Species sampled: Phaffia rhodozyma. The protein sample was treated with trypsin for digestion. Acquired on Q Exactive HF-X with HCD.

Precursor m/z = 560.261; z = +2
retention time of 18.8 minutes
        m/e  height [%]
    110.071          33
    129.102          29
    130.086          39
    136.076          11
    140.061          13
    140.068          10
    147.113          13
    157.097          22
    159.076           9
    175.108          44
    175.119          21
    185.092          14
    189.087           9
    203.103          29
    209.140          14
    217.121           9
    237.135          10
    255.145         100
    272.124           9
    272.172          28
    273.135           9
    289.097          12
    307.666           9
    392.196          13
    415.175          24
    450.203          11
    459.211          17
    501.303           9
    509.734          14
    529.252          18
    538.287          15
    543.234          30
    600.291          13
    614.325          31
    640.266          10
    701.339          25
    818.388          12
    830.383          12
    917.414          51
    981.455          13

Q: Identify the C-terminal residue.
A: K, that is, lysine.

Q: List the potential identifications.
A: TTSETAHNMK
Conf.: 0.99
Other possibilities: none

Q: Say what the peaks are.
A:
y1: 147.11
y3: 392.20
y4: 529.25
y5: 600.29
y6: 701.34
y7: 830.38
y8: 917.41
y8 2+: 459.21
y9 2+: 509.73
b2: 203.10
y1-H2O: 129.10
y1-NH3: 130.09
y8-H2O 2+: 450.20
b2-H2O: 185.09
b3-H2O: 272.12
a2: 175.11
int(TS): 189.09
imm(H): 110.07

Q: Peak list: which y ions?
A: y1, y3, y4, y5, y6, y7, y8 and y9.